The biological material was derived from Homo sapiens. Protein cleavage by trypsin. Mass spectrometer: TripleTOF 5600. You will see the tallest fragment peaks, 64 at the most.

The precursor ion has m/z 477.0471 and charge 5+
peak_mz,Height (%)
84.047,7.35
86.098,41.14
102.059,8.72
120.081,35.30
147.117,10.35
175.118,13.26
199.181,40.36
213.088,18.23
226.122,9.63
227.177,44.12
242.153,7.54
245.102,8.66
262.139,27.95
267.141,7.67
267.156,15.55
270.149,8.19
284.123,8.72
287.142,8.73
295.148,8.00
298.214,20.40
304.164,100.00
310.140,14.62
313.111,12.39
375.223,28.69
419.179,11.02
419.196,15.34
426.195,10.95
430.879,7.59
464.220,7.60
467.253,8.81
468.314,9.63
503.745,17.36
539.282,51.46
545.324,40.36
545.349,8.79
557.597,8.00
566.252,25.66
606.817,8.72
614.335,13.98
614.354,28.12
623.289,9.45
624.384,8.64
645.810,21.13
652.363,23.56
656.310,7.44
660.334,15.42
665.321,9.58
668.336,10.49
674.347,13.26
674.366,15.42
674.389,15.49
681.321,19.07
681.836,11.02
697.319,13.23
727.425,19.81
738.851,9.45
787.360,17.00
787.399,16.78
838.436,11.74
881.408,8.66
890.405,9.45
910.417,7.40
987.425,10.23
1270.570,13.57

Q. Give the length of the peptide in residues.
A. The peptide has 22 residues.

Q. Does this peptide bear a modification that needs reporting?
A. No.

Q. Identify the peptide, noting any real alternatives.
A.
- LLAVAATAPPDAPNREEVFDER	99%

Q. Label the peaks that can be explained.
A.
* 86.098 = immonium L/I
* 120.081 = immonium F
* 175.118 = y1+
* 199.181 = a2+
* 227.177 = b2+
* 284.123 = int. PDA
* 298.214 = b3+
* 304.164 = y2+
* 310.140 = int. PPD
* 419.196 = y3+
* 430.879 = y10+++
* 468.314 = b5+
* 557.597 = y14+++
* 566.252 = y4+
* 645.810 = y10++
* 665.321 = y5+
* 681.321 = y11++
* 738.851 = y12++
* 787.360 = y13++